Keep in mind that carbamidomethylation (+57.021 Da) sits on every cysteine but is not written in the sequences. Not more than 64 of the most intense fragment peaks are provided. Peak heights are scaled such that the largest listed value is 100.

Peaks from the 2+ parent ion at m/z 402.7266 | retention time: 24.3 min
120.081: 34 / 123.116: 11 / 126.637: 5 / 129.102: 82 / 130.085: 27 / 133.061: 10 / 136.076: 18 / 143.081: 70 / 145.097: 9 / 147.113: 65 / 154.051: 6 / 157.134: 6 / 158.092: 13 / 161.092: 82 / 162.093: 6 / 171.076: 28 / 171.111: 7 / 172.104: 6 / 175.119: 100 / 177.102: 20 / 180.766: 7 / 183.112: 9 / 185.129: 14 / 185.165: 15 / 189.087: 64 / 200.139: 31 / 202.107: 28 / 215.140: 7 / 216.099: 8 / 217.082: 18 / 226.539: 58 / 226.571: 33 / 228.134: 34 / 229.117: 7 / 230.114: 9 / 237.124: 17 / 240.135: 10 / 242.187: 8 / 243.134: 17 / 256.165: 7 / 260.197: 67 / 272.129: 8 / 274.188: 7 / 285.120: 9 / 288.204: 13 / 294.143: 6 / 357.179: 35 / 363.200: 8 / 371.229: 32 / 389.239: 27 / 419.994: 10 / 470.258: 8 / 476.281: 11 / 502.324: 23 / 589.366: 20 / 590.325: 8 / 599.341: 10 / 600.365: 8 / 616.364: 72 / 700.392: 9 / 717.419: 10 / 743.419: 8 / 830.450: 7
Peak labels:
ion	m/z
y1 +K	147.113
y2 +L	260.197
y3 +E	389.239
y4 +I	502.324
y5 +N	616.364
y6 +T	717.419
b2 +ST	189.087
y1-H2O	129.102
y1-NH3	130.085
y2-H2O	242.187
y3-H2O	371.229
y5-NH3	599.341
y6-NH3	700.392
b2-H2O	171.076
b3-H2O	285.120
a2	161.092
int NIE	357.179
int NIEL	470.258
a2 M+1	162.093
Peptide matches:
* STNIELK (prob. 99%)
Chemical formula: C34H61N9O13 | Calculated mass: 803.4389 Da | Precursor error: -0.3 ppm | From protein: Zn-dependent protease-like protein (Ferpe_1909, H9UEL5) | Position in protein: 34-40 | Species: Fervidobacterium pennivorans | Peptide ends: one end was not made by the enzyme | Order not shown by the fragments: none

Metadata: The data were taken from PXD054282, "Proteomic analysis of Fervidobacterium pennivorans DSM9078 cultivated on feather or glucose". Organism(s): Fervidobacterium pennivorans DSM 9078. Conditions of this sample: strain: DSM 9078; genome: CP003260. The peptides come from proteins digested with trypsin. Measurements were performed with Orbitrap Exploris 480 as the instrument.